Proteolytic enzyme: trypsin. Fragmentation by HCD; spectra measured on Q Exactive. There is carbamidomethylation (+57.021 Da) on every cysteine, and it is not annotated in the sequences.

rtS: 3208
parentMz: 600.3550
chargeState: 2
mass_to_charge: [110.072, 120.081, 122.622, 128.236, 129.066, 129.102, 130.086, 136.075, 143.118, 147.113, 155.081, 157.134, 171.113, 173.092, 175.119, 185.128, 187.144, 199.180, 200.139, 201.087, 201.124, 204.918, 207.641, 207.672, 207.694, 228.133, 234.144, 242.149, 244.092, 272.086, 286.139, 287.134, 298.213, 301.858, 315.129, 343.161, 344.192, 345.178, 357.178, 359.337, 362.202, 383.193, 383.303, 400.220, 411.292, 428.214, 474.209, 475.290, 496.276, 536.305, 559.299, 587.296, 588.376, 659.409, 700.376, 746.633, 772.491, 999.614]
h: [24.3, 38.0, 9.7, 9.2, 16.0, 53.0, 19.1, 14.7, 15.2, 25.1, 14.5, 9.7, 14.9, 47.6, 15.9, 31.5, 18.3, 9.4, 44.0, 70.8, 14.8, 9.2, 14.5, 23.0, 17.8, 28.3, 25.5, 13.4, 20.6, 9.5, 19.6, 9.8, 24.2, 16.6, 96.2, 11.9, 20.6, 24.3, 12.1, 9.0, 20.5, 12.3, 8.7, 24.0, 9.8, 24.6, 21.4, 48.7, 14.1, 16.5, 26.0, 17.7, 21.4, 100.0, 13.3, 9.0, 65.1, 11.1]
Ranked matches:
#1 AENLIALLQSK 0.99
PTMs: none; Chemical formula: C53H94N14O17; Theoretical neutral mass: 1198.6921 Da; Mass error: +2.8 ppm; Bonds covered: 9 of 10; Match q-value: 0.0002; Precursor neutral mass: 1198.695 Da
Assignments: {"y1-18": 129.10, "y1-17": 130.09, "y1": 147.11, "internal-IA-28": 157.13, "a2": 173.09, "internal-IA": 185.13, "internal-NL-28": 200.14, "b2": 201.09, "internal-NL": 228.13, "y2": 234.14, "internal-LQ": 242.15, "internal-EN": 244.09, "a3": 287.13, "internal-LIA": 298.21, "b3": 315.13, "y3-18": 344.19, "y3-17": 345.18, "internal-ENL": 357.18, "y3": 362.20, "a4": 400.22, "b4": 428.21, "y4": 475.29, "y5": 588.38, "y6": 659.41, "y7": 772.49, "y9": 999.61}